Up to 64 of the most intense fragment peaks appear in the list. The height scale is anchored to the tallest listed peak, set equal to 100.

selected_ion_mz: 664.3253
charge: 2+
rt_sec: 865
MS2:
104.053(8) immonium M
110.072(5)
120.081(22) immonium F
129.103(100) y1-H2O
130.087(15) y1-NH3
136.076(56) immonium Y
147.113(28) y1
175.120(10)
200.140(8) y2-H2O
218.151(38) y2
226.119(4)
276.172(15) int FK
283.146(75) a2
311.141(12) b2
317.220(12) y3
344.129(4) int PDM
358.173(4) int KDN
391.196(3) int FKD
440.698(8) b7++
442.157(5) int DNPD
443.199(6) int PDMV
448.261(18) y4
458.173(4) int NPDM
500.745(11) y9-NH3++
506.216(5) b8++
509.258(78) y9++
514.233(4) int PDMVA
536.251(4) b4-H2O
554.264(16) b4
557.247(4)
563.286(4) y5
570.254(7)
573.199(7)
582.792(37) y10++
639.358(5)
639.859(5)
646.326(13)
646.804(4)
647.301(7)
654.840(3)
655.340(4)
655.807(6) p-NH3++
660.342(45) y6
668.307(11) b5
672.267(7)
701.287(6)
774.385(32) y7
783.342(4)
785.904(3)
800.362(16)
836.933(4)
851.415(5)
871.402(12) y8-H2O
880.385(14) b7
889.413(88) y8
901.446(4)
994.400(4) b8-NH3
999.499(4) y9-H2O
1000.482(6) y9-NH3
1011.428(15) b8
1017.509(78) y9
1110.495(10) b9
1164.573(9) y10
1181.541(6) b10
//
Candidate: YFKDNPDMVAK
Certainty: confident, 99%
Other possibilities: none close
Mods: none; Formula: C60H90N14O18S; Matched intensity: 88%; Cleavages seen: 10 of 10; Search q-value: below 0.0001; Source protein: Uncharacterized protein (DVU_1880, Q72AW0); Position in protein: 137-147; Observed mass: 1326.636 Da

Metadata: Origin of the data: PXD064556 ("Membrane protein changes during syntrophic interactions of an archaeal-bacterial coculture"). Species listed for the study: Nitratidesulfovibrio vulgaris str. Hildenborough and Methanococcus maripaludis S2. Sample details: material: whole cells; medium: CCMA medium, anaerobic, 37 °C; time: stationary phase. Proteins were cut into peptides with trypsin. The peptide ions were fragmented by HCD; the mass spectrometer was Orbitrap Exploris 480.